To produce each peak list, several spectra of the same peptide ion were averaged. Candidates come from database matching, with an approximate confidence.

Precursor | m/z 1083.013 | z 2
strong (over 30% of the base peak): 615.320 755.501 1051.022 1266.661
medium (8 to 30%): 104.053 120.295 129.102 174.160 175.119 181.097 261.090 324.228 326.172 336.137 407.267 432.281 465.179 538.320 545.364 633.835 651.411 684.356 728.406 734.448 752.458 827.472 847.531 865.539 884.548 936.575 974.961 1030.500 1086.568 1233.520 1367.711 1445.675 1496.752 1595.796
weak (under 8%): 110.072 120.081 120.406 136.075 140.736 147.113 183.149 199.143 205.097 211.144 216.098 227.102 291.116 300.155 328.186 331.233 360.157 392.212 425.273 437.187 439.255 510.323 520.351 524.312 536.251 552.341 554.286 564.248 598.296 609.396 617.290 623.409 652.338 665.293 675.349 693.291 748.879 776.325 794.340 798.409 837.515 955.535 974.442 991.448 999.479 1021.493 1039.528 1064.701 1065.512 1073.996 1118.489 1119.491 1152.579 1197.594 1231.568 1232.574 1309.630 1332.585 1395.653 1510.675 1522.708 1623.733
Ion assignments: 175.12 -> y1 +R, 615.32 -> y7, 728.41 -> y8 +I, 827.47 -> y9 +V, 955.54 -> y10 +Q, 1086.57 -> y11 +M, 205.10 -> b2 +GF, 336.14 -> b3 +M, 465.18 -> b4 +E, 564.25 -> b5 +V, 693.29 -> b6 +E, 794.34 -> b7 +T, 598.30 -> y7-NH3, 776.33 -> b7-H2O, 437.19 -> a4, 536.25 -> a5, 665.29 -> a6, 1074.00 -> p-H2O²⁺, 216.10 -> int. GAS, 360.16 -> int. MEV, 104.05 -> imm(M), 120.08 -> imm(F)
Leading candidate: GFMEVETPM[+57.0215]MQVIPGGASAR
Match confidence: fairly high
Formula: C92H149N25O29S3
Theoretical neutral mass: 2164.0115 Da
Cleavages seen: 12 of 19
Source protein: Lysine--tRNA ligase, heat inducible (lysU, P0A8N5)
Organism: Escherichia coli
Stretches of unproven order: G1-F2, P8-M9, P14-A19

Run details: Sample source (organism): Escherichia coli. Precursor fragmentation: HCD.